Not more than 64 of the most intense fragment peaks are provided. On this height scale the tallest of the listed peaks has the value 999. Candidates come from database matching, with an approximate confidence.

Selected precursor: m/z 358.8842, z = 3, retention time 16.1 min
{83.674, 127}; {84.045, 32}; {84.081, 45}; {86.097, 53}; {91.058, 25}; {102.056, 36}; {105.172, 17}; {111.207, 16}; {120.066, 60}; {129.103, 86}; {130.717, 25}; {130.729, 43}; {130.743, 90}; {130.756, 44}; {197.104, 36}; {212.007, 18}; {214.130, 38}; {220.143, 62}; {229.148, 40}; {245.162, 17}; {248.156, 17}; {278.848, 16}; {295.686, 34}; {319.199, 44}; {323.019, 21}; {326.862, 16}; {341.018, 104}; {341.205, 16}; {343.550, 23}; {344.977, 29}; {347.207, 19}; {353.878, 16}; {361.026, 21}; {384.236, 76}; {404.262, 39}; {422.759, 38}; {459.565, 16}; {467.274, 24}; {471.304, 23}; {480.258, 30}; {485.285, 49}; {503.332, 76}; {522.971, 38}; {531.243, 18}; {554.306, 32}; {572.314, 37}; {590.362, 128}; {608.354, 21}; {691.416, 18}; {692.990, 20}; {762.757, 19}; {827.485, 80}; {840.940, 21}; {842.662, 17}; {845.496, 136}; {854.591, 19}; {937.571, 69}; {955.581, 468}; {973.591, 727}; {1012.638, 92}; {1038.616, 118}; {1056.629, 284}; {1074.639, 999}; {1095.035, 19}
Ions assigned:
m/z 120.066: y_1 +T
m/z 404.262: y_3 +RK
m/z 503.332: y_4 +V
m/z 590.362: y_5 +S
m/z 295.686: y_5²⁺
m/z 691.416: y_6 +T
m/z 214.130: b_2 +GR
m/z 384.236: b_4 +LG
m/z 485.285: b_5 +T
m/z 572.314: b_6 +S
m/z 827.485: b_8 +VR
m/z 955.581: b_9 +K
m/z 102.056: y_1-H2O
m/z 197.104: b_2-NH3
m/z 467.274: b_5-H2O
m/z 554.306: b_6-H2O
m/z 937.571: b_9-H2O
m/z 1074.639: p
m/z 471.304: int SVRK
m/z 84.081: immonium K-NH3
m/z 86.097: immonium L/I
Shortlist:
1. GRLGTSVRKT - 99%
Modified residues: none | Molecular formula: C44H83N17O14 | Error: +0.2 ppm | Cleavages seen: 7 of 9 | Species: Homo sapiens | Observed mass: 1073.631 Da

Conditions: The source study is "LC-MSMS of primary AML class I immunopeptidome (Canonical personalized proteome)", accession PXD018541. The biological source of the sample is Homo sapiens. Experimental condition: material: xenograft tumor from NSG mouse; clinical group: acute myeloid leukemia; extract: MHC class I peptides. Measurement was carried out with no protease digestion. The instrument used was Q Exactive HF.